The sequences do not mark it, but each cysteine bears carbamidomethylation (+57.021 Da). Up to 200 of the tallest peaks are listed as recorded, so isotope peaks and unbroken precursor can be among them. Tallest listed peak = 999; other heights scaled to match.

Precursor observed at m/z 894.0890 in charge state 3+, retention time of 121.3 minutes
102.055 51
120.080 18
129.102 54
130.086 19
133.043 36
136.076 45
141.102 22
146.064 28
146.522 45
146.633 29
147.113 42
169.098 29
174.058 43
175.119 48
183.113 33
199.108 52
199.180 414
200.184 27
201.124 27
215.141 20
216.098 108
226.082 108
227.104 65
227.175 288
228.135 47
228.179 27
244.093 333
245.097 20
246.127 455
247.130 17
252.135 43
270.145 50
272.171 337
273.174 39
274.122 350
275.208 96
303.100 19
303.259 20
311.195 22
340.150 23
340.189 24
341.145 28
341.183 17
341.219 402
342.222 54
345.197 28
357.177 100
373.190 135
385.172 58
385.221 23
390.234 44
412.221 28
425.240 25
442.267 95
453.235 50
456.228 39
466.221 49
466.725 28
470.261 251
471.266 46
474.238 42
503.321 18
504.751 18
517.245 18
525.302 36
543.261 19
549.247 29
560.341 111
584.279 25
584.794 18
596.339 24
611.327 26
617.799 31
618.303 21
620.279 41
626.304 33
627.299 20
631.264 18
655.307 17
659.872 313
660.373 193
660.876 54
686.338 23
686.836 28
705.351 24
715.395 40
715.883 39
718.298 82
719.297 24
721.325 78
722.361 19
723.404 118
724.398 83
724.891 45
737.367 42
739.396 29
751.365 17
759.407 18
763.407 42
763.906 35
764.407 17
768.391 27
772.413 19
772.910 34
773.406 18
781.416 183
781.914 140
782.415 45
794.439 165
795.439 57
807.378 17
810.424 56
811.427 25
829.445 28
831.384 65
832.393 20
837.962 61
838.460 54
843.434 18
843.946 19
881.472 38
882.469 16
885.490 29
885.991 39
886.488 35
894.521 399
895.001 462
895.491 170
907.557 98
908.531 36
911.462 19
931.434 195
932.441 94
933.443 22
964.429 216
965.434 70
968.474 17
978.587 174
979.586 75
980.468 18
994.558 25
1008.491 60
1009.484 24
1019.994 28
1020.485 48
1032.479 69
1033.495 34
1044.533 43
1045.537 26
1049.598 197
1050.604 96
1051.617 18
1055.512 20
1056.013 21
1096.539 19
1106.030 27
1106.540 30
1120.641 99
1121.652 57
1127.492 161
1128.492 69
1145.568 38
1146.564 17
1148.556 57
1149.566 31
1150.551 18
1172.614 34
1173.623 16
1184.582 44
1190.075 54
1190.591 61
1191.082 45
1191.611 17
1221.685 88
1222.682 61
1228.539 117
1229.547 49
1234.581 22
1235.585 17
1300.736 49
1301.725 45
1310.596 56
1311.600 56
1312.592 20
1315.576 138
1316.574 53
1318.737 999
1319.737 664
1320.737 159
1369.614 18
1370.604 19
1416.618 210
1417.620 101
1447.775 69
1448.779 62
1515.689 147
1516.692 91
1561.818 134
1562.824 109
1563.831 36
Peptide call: ERVPEAQTGQASDYGLFLSDEDPR
Probability correct: 90%
Lower-ranked matches: none in contention
Modifications: none; Monoisotopic mass: 2679.2413 Da; Precursor error: +1.5 ppm; Cleavages seen: 11 of 23; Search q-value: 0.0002; From protein: Talin-2 (TLN2, Q9Y4G6); Residues: 36-59; Taxon: Homo sapiens; Order not shown by the fragments: E1-V3, P4-T8, A11-D13, G15-F17, D20-D22
Marked peaks: a1 (102.06) | imm F (120.08) | imm Y (136.08) | y1 (175.12) | y2 (272.17) | y2 isotope (273.17) | b3 (385.22) | b8++ (456.23) | y5 (631.26) | y6 (718.30) | y6 isotope (719.30) | y7 (831.38) | y7 isotope (832.39) | b8 (911.46) | b9 (968.47) | b10 (1096.54) | y10 (1148.56) | y10 isotope (1149.57) | b11-NH3 (1150.55) | b13 (1369.61) | b14-NH3 (1515.69) | b14-NH3 isotope (1516.69)

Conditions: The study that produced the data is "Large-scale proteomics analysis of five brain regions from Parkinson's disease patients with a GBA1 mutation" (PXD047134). Sample from Homo sapiens. Non-targeted proteomics of post-mortem brain tissue from Parkinson's disease patients with a GBA1 mutation, idiopathic Parkinson's disease patients and matched controls. The study asks how protein levels and pathways differ between these groups across five brain regions. Enzyme: trypsin. Acquisition details: instrument Q Exactive HF, fragmentation HCD.